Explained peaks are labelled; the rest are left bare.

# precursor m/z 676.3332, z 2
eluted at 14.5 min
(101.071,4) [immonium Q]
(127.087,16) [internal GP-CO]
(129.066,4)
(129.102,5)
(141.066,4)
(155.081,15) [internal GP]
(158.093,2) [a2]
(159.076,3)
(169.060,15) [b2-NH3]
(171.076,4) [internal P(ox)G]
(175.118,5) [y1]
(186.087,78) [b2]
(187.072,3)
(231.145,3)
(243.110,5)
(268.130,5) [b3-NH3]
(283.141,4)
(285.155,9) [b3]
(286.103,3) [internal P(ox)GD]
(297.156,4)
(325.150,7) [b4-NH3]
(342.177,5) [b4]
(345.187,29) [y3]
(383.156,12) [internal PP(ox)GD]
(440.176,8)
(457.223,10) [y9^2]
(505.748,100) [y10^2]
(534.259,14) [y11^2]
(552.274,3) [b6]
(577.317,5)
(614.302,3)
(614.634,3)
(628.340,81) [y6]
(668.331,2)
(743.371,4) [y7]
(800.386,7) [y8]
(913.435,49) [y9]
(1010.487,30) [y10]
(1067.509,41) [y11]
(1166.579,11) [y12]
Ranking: {"GQVGPP(ox)GDP(ox)GLP(ox)GR": "likely, 75%", "anything else": "unlikely, 25%"}
Measured neutral mass: 1350.652 Da

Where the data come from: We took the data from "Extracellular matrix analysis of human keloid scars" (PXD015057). The biological source of the sample is Homo sapiens. Experimental condition: material: dermis (de-epithelialized skin); extract: 0.5 M sodium chloride (loosely bound ECM fraction). Digestion was done with trypsin. Spectrometer: Q Exactive.